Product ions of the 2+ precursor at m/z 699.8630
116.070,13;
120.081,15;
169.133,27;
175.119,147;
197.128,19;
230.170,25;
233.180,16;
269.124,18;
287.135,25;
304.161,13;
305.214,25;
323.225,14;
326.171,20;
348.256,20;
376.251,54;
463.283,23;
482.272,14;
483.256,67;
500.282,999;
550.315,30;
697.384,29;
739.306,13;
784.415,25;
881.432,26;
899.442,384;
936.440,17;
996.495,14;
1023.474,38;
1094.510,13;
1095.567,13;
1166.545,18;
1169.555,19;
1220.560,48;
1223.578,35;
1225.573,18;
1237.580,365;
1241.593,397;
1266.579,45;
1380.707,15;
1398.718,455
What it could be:
1. (tmtpro)-ASSFSDPVER (high)
Mods: a TMTpro tag on the N-terminus
Monoisotopic mass: 1397.7111 Da
Bonds covered: 9 of 9
Protein: Oxysterol-binding protein-related protein 1 (Osbpl1a, Q8K4M9)
Residues: 593-602
Order taken from the database: none
Ions assigned: Imm-F (120.081); int. PV-CO (169.133); y1 (175.119); int. PV (197.128); y2-NH3 (287.135); y2 (304.161); intact tag (305.214); int. PVE (326.171); a1 (348.256); b1 (376.251); b2 (463.283); y4-H2O (482.272); y4-NH3 (483.256); y4 (500.282); b3 (550.315); b4 (697.384); b5 (784.415); b6-H2O (881.432); b6 (899.442); y8 (936.440); b7 (996.495); y9 (1023.474); b8 (1095.567); precursor (1398.718)

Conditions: The sample was obtained from Rattus norvegicus. Sample details: material: hippocampus; time: aged (70 weeks old at start); tmt mix: ethanol gavage and water gavage rats; fraction: 16. Enzyme used for proteolysis: trypsin. MS used: Q Exactive HF.